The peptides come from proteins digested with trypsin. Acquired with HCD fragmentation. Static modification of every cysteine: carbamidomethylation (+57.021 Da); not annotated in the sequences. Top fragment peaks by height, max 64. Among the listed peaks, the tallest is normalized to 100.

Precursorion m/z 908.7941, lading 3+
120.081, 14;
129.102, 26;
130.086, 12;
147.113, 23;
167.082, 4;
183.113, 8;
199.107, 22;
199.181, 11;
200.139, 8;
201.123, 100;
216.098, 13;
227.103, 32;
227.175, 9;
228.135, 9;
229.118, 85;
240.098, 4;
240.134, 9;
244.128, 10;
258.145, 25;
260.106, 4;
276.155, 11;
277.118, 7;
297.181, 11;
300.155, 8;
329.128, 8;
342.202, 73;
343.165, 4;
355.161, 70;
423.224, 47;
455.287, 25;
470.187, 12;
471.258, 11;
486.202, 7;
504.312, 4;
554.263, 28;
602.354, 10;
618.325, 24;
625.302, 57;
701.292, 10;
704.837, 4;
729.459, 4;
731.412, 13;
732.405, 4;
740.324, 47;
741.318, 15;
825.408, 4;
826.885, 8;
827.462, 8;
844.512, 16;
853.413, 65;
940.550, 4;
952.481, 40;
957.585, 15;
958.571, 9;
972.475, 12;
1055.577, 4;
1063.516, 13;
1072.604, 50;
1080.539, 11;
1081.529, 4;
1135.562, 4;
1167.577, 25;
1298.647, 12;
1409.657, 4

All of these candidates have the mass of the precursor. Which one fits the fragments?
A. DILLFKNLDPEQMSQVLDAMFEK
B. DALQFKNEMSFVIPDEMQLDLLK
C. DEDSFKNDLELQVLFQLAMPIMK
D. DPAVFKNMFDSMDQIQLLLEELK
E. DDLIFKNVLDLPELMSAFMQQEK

The answer is A, DILLFKNLDPEQMSQVLDAMFEK.

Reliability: 99%
What each peak is: [(120.081, "imm F"), (129.102, "y1-H2O"), (130.086, "y1-NH3"), (147.113, "y1"), (199.107, "internal PE-CO"), (199.181, "internal IL-CO"), (200.139, "internal NL-CO"), (201.123, "a2"), (216.098, "internal SQ"), (227.103, "internal PE"), (227.175, "internal IL"), (228.135, "internal NL"), (229.118, "b2"), (258.145, "y2-H2O"), (260.106, "internal QM"), (276.155, "y2"), (277.118, "internal FE"), (300.155, "internal LDA"), (342.202, "b3"), (355.161, "internal PEQ"), (423.224, "y3"), (455.287, "b4"), (470.187, "internal DPEQ"), (471.258, "internal KNLD"), (486.202, "internal PEQM"), (554.263, "y4"), (602.354, "b5"), (625.302, "y5"), (701.292, "internal PEQMSQ"), (704.837, "y12-H2O(2+)"), (740.324, "y6"), (826.885, "y14(2+)"), (827.462, "b7-NH3"), (853.413, "y7"), (940.550, "b8-NH3"), (952.481, "y8"), (957.585, "b8"), (1055.577, "b9-NH3"), (1063.516, "y9-NH3"), (1072.604, "b9"), (1080.539, "y9"), (1167.577, "y10"), (1409.657, "y12-NH3")]